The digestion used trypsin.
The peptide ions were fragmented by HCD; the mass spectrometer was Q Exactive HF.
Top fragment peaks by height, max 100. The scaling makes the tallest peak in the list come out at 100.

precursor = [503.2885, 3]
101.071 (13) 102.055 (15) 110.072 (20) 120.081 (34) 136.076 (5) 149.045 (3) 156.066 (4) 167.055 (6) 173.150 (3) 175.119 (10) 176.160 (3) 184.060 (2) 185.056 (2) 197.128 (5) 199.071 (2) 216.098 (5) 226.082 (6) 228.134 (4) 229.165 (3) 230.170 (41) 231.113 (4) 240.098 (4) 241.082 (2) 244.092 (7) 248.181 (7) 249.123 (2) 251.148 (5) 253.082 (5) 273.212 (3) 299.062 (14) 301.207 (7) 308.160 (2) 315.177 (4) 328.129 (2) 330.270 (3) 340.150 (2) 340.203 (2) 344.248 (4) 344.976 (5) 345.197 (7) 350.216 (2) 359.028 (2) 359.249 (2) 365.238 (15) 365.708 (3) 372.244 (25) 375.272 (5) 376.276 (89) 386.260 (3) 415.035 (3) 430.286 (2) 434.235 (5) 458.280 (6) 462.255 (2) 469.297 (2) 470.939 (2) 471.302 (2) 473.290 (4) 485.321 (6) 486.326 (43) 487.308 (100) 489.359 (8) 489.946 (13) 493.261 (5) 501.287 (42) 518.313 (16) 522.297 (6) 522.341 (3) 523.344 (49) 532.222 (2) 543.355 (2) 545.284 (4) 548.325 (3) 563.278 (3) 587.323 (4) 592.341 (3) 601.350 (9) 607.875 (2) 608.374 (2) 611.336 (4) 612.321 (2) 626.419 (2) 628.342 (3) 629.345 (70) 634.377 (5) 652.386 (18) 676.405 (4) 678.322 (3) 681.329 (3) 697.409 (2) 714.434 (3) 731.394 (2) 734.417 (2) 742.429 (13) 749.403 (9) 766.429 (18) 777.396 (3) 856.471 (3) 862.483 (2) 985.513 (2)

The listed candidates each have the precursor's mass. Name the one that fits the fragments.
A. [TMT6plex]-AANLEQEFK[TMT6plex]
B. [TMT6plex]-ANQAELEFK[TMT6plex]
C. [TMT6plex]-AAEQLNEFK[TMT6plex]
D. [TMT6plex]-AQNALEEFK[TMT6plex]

Chosen: C ([TMT6plex]-AAEQLNEFK[TMT6plex]).

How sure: 99%
Identified fragments:
* 101.071 = Q immonium
* 102.055 = E immonium
* 120.081 = F immonium
* 216.098 = internal NE-CO
* 226.082 = internal NE-H2O
* 228.134 = internal LN
* 230.170 = whole tag
* 244.092 = internal NE
* 273.212 = a1
* 301.207 = b1
* 344.248 = a2
* 359.249 = y1-NH3
* 372.244 = b2
* 376.276 = y1
* 473.290 = a3
* 501.287 = b3
* 523.344 = y2
* 601.350 = a4
* 611.336 = b4-H2O
* 612.321 = b4-NH3
* 629.345 = b4
* 634.377 = y3-H2O
* 652.386 = y3
* 714.434 = a5
* 742.429 = b5
* 749.403 = y4-NH3
* 766.429 = y4
* 856.471 = b6
* 862.483 = y5-NH3
* 985.513 = b7